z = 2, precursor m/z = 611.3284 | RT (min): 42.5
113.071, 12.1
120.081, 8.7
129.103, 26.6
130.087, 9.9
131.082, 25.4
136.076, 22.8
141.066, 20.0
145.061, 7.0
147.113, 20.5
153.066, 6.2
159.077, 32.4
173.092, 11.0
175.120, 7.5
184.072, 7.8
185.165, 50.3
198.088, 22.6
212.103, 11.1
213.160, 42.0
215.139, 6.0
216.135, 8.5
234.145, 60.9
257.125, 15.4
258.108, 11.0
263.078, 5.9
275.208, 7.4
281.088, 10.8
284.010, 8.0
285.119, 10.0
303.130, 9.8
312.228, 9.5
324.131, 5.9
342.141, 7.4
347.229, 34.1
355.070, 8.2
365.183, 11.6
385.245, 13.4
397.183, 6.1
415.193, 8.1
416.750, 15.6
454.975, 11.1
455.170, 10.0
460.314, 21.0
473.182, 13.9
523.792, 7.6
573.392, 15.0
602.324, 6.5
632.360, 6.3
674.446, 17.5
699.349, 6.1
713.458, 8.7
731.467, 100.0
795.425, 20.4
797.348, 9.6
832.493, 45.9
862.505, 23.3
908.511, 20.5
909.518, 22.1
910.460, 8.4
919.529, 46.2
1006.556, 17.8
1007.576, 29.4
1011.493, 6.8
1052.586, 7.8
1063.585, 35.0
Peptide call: GTGSGMGTLLLSK (prob. 0.50); or GTGSGMGTLLISK (prob. 0.50)
Measured neutral mass: 1220.642 Da
Assigned peaks (first sequence):
129.103 y1-H2O
130.087 y1-NH3
131.082 a2
141.066 b2-H2O
145.061 internal GS
147.113 y1
159.077 b2
198.088 b3-H2O
215.139 internal TL
216.135 y2-H2O
234.145 y2
285.119 b4-H2O
303.130 b4
342.141 b5-H2O
347.229 y3
385.245 internal GTLL
460.314 y4
473.182 b6-H2O
573.392 y5
602.324 parent-H2O^2
674.446 y6
713.458 y7-H2O
731.467 y7
862.505 y8
919.529 y9
1006.556 y10
1063.585 y11

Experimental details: The sample derives from Homo sapiens. MS2 fragmentation method: HCD.